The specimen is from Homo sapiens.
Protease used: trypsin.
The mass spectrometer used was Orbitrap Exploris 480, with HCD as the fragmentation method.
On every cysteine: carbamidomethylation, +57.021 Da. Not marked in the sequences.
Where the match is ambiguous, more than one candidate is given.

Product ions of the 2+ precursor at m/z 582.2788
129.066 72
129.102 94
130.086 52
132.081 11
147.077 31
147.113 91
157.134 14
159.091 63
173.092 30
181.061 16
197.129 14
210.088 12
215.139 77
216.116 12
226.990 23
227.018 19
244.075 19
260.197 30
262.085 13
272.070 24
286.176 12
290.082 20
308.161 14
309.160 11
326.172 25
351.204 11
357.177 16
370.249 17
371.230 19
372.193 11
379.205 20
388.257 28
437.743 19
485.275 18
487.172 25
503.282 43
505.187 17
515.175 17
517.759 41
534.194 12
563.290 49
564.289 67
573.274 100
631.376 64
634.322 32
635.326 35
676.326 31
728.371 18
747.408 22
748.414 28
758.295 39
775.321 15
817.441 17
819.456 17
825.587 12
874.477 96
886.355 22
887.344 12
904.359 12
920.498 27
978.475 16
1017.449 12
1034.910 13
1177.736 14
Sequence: ECGWKDQLK
Match probability: 99%
Theoretical neutral mass: 1162.5441 Da
Mass error: -0.9 ppm
Intensity explained: 50%
Bond coverage: 7 of 8
Species: Homo sapiens
Cleavage: one end was not made by the enzyme
Peaks accounted for: 573.274 is precursor-18^2+, 874.477 is y7, 129.102 is y1-18, 147.113 is y1, 631.376 is y5, 159.091 is imm W, 130.086 is y1-17, 503.282 is y4, 517.759 is y8^2+, 758.295 is b6-18, 260.197 is y2, 388.257 is y3, 272.070 is b2-18, 886.355 is b7-18, 290.082 is b2, 437.743 is y7^2+, 371.230 is y3-17, 485.275 is y4-18, 515.175 is b4-18, 357.177 is DQL internal, 262.085 is a2, 1017.449 is b8, 887.344 is b7-17, 904.359 is b7